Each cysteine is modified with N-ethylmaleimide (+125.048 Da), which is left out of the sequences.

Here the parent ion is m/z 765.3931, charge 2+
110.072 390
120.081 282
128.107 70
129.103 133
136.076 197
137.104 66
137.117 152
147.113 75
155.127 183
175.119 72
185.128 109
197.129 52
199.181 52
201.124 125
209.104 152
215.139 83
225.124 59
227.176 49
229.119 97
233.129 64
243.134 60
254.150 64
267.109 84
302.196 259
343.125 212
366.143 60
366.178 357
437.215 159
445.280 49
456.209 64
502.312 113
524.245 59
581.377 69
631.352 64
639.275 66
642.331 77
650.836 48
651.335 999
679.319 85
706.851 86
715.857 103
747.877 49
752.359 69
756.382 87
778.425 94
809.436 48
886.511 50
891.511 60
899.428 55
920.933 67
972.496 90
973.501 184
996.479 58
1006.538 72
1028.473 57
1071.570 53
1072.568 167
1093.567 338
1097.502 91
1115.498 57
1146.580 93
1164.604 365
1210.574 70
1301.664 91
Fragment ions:
  155.13 y1 +K(+8.01)
  302.20 y2 +F
  502.31 y4 +SI
  631.35 y5 +E
  778.43 y6 +F
  891.51 y7 +I
  1006.54 y8 +D
  1093.57 y9 +S
  1164.60 y10 +A
  1301.66 y11 +H
  651.34 y11++
  715.86 y12++ +E
  229.12 b2 +VE
  366.18 b3 +H
  437.22 b4 +A
  524.25 b5 +S
  639.28 b6 +D
  752.36 b7 +I
  899.43 b8 +F
  1028.47 b9 +E
  1115.50 b10 +S
  137.12 y1-H2O
  642.33 y11-H2O++
  706.85 y12-H2O++
  1210.57 b11-H2O
  679.32 b12-H2O++
  201.12 a2
  756.38 prec-H2O++
  209.10 int HA
  267.11 int EH
  110.07 imm H
  120.08 imm F
Best match: VEHASDIFESIFK(+8.01)
Estimated confidence: very strong, 99%
Other candidates: none
Modified residues: a heavy SILAC label on K13
Elemental formula: C64[13C]6H104N14[15N]2O22
Monoisotopic mass: 1528.7653 Da
Protein match: Phosphatidylinositol-3-phosphatase SAC1 (Sac1, Q9W0I6)
Taxon: Drosophila melanogaster

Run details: The sample was taken from Drosophila melanogaster. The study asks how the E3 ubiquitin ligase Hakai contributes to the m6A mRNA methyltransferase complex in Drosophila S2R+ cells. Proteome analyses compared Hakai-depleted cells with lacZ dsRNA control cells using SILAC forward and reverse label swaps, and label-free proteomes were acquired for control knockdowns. Sample conditions: strain: S2R+; material: cells; silac mix: Hakai knockdown (heavy) vs lacZ control knockdown (light), forward. The protease used was trypsin. The mass spectrometer used was Q Exactive Plus, with HCD as the fragmentation method.